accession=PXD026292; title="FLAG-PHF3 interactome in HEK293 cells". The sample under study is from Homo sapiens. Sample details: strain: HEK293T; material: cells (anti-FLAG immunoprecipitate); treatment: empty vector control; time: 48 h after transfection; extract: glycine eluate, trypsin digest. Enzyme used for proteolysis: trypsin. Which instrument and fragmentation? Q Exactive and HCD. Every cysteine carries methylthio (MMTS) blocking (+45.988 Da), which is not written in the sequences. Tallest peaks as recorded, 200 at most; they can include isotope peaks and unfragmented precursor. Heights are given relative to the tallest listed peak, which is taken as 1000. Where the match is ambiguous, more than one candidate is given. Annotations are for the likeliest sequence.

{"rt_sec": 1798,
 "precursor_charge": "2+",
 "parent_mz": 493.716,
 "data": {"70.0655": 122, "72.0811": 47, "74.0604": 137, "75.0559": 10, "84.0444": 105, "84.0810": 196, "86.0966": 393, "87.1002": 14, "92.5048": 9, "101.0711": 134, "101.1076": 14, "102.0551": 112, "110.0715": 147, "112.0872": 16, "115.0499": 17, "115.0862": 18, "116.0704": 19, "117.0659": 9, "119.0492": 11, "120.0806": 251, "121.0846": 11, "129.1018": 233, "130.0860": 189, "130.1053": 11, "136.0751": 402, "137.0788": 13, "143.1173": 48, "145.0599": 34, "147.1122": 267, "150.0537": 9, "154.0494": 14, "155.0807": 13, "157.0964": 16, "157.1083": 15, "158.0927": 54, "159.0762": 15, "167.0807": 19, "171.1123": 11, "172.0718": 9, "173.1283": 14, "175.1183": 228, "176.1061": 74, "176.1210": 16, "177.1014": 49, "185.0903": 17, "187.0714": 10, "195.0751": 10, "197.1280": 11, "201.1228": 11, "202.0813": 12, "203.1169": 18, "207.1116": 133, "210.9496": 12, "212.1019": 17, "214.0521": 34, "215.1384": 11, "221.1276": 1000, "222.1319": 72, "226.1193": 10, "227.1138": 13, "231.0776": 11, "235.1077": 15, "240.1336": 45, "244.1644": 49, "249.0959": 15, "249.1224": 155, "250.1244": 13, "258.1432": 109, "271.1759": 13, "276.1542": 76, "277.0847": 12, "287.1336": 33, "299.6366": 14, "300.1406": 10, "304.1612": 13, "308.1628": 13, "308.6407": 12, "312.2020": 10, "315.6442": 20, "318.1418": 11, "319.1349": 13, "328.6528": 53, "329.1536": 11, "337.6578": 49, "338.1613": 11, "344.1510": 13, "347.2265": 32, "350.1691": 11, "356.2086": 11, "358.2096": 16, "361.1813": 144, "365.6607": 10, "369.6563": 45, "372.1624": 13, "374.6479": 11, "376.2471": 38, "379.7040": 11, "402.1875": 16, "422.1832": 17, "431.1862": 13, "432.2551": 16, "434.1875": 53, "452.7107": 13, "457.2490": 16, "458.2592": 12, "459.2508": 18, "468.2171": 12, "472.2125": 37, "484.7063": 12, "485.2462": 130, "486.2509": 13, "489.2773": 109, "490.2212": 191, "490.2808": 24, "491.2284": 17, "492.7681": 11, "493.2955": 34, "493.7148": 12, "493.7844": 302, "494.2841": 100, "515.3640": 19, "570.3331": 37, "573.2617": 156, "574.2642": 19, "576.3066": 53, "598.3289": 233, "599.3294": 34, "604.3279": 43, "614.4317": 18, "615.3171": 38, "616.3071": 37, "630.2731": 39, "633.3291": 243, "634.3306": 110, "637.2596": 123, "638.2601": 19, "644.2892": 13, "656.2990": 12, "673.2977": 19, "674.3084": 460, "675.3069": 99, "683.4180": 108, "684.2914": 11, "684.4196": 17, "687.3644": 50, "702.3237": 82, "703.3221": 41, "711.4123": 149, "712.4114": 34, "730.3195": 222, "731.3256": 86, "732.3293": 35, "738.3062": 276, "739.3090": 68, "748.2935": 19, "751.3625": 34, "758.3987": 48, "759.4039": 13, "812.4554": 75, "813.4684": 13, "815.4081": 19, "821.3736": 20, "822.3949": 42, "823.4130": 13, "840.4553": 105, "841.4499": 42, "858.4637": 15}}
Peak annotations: 175.12 is y1, 304.16 is y2, 361.18 is y3, 490.22 is y4, 637.26 is y5, 319.13 is y5^2, 738.31 is y6, 369.66 is y6^2, 249.12 is b2, 350.17 is b3, 157.11 is y1-H2O, 158.09 is y1-NH3, 287.13 is y2-NH3, 344.15 is y3-NH3, 472.21 is y4-H2O, 573.26 is y5-CH4SO, 674.31 is y6-CH4SO, 337.66 is y6-CH4SO^2, 821.37 is y7-CH4SO, 434.19 is y7-H2O^2, 74.06 is a1, 221.13 is a2, 484.71 is p-H2O^2, 493.71 is p^2, 84.04 is imm E-H2O, 102.06 is imm E, 112.09 is imm R-NH3, 120.08 is imm F, 121.08 is imm F isotope, 176.12 is y1 isotope, 222.13 is a2 isotope, 250.12 is b2 isotope, 338.16 is y6-CH4SO^2 isotope, 491.23 is y4 isotope, 574.26 is y5-CH4SO isotope, 638.26 is y5 isotope, 675.31 is y6-CH4SO isotope, 739.31 is y6 isotope
Peptide call: TFTM[+15.9949]EGER
Match confidence: 0.99
Also possible: nothing close
Molecular formula: C40H63N11O16S
Matched intensity: 38%
Cleavages seen: 6 of 7
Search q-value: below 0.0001
From protein: Kinesin-like protein KIF11 (KIF11, P52732)
Taxon: Homo sapiens
Precursor neutral mass: 985.417 Da